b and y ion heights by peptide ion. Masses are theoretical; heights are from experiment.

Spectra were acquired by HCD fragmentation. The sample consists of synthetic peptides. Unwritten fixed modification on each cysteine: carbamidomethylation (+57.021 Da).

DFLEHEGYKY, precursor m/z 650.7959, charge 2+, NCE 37
182.081 : 447 [y1]
263.103 : 895 [b2]
310.176 : 1000 [y2]
376.187 : 158 [b3]
398.685 : 26 [y6^2]
505.229 : 79 [b4]
530.261 : 184 [y4]
642.288 : 290 [b5]
659.304 : 158 [y5]
771.331 : 211 [b6]
796.362 : 211 [y6]
828.352 : 290 [b7]
925.405 : 105 [y7]
991.416 : 53 [b8]
1038.489 : 79 [y8]

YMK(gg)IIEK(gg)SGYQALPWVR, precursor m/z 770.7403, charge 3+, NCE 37
175.119 : 290 [y1]
274.187 : 60 [y2]
279.163 : 60 [y4^2]
295.111 : 40 [b2]
460.267 : 80 [y3]
537.249 : 380 [b3]
557.319 : 1000 [y4]
650.333 : 110 [b4]
670.404 : 250 [y5]
741.441 : 490 [y6]
763.417 : 40 [b5]
869.499 : 350 [y7]
892.460 : 30 [b6]
1032.562 : 110 [y8]
1089.584 : 290 [y9]
1176.616 : 360 [y10]
1418.754 : 60 [y11]
1547.797 : 50 [y12]
1660.881 : 30 [y13]

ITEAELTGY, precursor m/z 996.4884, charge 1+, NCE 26
182.081 : 20 [y1]
215.139 : 110 [b2]
239.103 : 40 [y2]
340.150 : 120 [y3]
344.182 : 130 [b3]
415.219 : 290 [b4]
453.234 : 120 [y4]
544.261 : 1000 [b5]
582.277 : 90 [y5]
653.314 : 50 [y6]
657.345 : 420 [b6]
758.393 : 250 [b7]
782.357 : 30 [y7]
815.415 : 110 [b8]

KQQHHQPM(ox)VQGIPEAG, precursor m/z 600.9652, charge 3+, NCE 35
147.076 : 480 [y2]
257.161 : 30 [b2]
276.119 : 70 [y3]
330.172 : 10 [b5^2]
373.172 : 840 [y4]
385.219 : 30 [b3]
394.202 : 70 [b6^2]
442.728 : 50 [b7^2]
486.256 : 40 [y5]
516.246 : 300 [b8^2]
522.278 : 80 [b4]
543.277 : 50 [y6]
565.780 : 190 [b9^2]
629.809 : 280 [b10^2]
658.320 : 1000 [b11^2]
659.337 : 270 [b5]
671.336 : 30 [y7]
714.862 : 620 [b12^2]
787.396 : 350 [b6]
827.910 : 70 [b14^2]
1031.484 : 20 [b8]
1130.552 : 20 [b9]

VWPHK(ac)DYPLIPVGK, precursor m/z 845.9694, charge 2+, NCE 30
147.113 : 40 [y1]
204.134 : 290 [y2]
286.155 : 100 [b2]
303.203 : 50 [y3]
400.255 : 1000 [y4]
513.340 : 40 [y5]
533.261 : 10 [b8^2]
654.869 : 120 [y11^2]
690.372 : 40 [b5]
703.396 : 600 [y12^2]
723.476 : 70 [y7]
796.435 : 40 [y13^2]
805.399 : 30 [b6]
886.540 : 50 [y8]
968.462 : 100 [b7]
1001.567 : 60 [y9]
1171.672 : 80 [y10]
1178.599 : 80 [b9]
1291.683 : 140 [b10]
1308.731 : 30 [y11]
1405.784 : 60 [y12]

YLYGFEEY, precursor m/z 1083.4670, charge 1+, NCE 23
182.081 : 40 [y1]
277.155 : 100 [b2]
311.124 : 110 [y2]
440.166 : 70 [y3]
440.218 : 70 [b3]
587.235 : 150 [y4]
644.308 : 430 [b5]
773.350 : 730 [b6]
807.320 : 1000 [y6]
902.393 : 950 [b7]
920.404 : 90 [y7]

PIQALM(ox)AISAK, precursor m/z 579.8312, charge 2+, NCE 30
147.113 : 130 [y1]
211.144 : 610 [b2]
218.150 : 80 [y2]
305.182 : 290 [y3]
339.203 : 470 [b3]
375.215 : 30 [y7^2]
410.240 : 180 [b4]
418.266 : 80 [y4]
474.763 : 60 [y9^2]
489.303 : 160 [y5]
523.324 : 60 [b5]
531.305 : 50 [y10^2]
636.339 : 190 [y6]
670.359 : 40 [b6]
741.396 : 100 [b7]
749.423 : 260 [y7]
820.460 : 570 [y8]
854.480 : 50 [b8]
941.512 : 20 [b9]
948.518 : 1000 [y9]
1061.602 : 170 [y10]

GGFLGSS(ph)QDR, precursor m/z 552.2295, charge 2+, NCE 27
175.119 : 80 [y1]
262.119 : 650 [b3]
290.146 : 20 [y2]
365.132 : 10 [y6^2]
375.203 : 100 [b4]
418.204 : 40 [y3]
421.674 : 290 [y7^2]
432.224 : 40 [b5]
495.208 : 60 [y8^2]
519.256 : 30 [b6]
523.719 : 10 [y9^2]
585.203 : 70 [y4]
672.235 : 80 [y5]
729.256 : 1000 [y6]
842.340 : 220 [y7]

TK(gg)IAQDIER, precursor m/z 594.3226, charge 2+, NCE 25
175.119 : 60 [y1]
304.162 : 40 [y2]
344.193 : 370 [b2]
417.246 : 80 [y3]
457.277 : 300 [b3]
528.314 : 80 [b4]
532.273 : 110 [y4]
543.799 : 120 [y8^2]
656.373 : 40 [b5]
660.331 : 160 [y5]
731.368 : 650 [y6]
771.400 : 40 [b6]
844.452 : 1000 [y7]
884.484 : 30 [b7]
1013.526 : 30 [b8]
1086.590 : 10 [y8]

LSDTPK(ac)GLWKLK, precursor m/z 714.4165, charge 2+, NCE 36
147.113 : 290 [y1]
201.123 : 210 [b2]
260.197 : 250 [y2]
316.150 : 180 [b3]
371.193 : 20 [b7^2]
388.292 : 190 [y3]
417.198 : 110 [b4]
457.795 : 20 [y7^2]
506.321 : 680 [y8^2]
556.845 : 170 [y9^2]
574.371 : 280 [y4]
657.874 : 50 [y11^2]
687.455 : 50 [y5]
741.378 : 20 [b7]
744.477 : 410 [y6]
854.462 : 20 [b8]
914.582 : 240 [y7]
1011.635 : 1000 [y8]
1112.683 : 120 [y9]
1227.710 : 110 [y10]
1314.742 : 110 [y11]